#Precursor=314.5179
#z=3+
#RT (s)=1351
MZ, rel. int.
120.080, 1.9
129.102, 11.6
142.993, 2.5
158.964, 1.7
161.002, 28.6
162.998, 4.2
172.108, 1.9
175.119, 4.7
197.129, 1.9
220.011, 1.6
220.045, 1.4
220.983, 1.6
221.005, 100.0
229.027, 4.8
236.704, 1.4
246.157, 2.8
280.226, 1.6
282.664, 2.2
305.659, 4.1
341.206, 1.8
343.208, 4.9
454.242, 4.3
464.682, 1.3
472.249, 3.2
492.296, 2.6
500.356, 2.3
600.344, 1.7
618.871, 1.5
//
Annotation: y1 (175.119), y2 (246.157), y3 (343.208), y3²⁺ (172.108), y4 (472.249), y5 (600.344), y4-H2O (454.242), y6-H2O²⁺ (341.206)
Suggested sequence: ELVKEPAR [90%]
Modified residues: none
Calculated mass: 940.5342 Da
Precursor mass error: -2.4 ppm
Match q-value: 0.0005
Species: Homo sapiens
Observed mass: 940.532 Da

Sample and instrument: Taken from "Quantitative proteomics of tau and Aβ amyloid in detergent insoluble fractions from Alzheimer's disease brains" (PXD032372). Species of origin: Homo sapiens. Recorded for this sample: material: frontal cortex; clinical group: Alzheimer's disease. Digestion was done with trypsin. MS/MS on Orbitrap Eclipse, fragmentation by HCD.